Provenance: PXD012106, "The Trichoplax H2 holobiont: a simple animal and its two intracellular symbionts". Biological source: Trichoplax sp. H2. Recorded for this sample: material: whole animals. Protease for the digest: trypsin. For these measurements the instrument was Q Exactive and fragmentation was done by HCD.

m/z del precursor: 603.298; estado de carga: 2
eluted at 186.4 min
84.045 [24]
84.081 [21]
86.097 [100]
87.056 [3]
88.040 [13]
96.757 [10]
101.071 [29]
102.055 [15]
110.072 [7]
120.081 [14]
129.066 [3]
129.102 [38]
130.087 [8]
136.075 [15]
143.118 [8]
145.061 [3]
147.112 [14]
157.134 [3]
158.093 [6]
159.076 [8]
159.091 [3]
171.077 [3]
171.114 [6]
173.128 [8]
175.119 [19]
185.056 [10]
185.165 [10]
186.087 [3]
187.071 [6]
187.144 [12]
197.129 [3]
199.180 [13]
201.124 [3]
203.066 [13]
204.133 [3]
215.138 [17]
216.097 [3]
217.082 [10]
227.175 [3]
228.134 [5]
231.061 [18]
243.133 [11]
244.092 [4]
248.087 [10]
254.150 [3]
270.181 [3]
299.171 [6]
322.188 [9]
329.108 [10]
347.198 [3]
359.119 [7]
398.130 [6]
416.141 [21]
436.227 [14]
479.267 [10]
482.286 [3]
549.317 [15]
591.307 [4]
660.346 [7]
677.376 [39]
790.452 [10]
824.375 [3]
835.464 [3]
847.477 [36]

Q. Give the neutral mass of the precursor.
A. That works out to 1204.581 Da: (m/z − 1.00728) × 2.

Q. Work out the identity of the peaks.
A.
- 175.12: y1 +R
- 322.19: y2 +F
- 436.23: y3 +N
- 549.32: y4 +L
- 677.38: y5 +Q
- 790.45: y6 +I
- 847.48: y7 +G
- 231.06: b2 +DD
- 359.12: b3 +Q
- 416.14: b4 +G
- 158.09: y1-NH3
- 660.35: y5-NH3
- 398.13: b4-H2O
- 88.04: a1
- 203.07: a2
- 143.12: int. GI-CO
- 171.11: int. GI
- 186.09: int. QG
- 216.10: int. DQ-CO
- 228.13: int. LN
- 244.09: int. DQ
- 299.17: int. QGI
- 84.05: immonium Q-NH3
- 86.10: immonium L/I
- 87.06: immonium N
- 101.07: immonium Q
- 120.08: immonium F

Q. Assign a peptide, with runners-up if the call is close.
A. DDQGIQLNFR
Est. probability: 0.99

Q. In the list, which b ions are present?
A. b2, b3 and b4.

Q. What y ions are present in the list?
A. y1, y2, y3, y4, y5, y6 and y7.